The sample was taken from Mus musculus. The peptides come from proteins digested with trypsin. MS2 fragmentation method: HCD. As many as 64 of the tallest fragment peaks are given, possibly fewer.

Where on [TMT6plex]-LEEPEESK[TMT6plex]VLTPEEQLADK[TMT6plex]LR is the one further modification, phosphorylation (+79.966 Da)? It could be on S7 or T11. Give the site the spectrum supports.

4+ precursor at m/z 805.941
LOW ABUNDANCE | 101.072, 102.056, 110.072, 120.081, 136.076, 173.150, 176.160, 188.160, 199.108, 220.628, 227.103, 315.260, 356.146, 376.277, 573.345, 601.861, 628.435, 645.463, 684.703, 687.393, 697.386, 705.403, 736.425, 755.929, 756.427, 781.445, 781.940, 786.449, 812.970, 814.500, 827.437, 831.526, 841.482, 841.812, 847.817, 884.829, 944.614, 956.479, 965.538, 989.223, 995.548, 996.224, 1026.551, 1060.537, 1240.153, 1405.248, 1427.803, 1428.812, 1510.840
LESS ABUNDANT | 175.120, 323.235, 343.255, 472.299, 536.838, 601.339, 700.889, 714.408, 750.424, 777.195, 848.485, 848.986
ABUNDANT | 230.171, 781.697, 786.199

The modification resides on T11; written in full, [TMT6plex]-LEEPEESK[TMT6plex]VLT[Phospho]PEEQLADK[TMT6plex]LR. The signal assigned to b8^2+ at 700.889 and b9^2+ at 750.424 is compatible with T11 and not with S7.

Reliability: very high, 99%
Peaks accounted for:
101.07 imm(Q)
102.06 imm(E)
175.12 y1
230.17 tag ion
315.26 a1
323.24 y3^2+
343.26 b1
356.15 int. EEP
472.30 b2
536.84 y7^2+
573.35 a3
601.34 b3
628.44 y3-17
645.46 y3
700.89 b8^2+
705.40 y10-18^2+
714.41 y10^2+
750.42 b9^2+
755.93 y11-98^2+
756.43 y11-98^2+ isotope
781.45 parent-98^4+
814.50 y5-17
827.44 b5
831.53 y5
848.49 b11-98^2+
848.99 b11-98^2+ isotope
944.61 y6
956.48 b6
1427.80 y10
1510.84 y11-98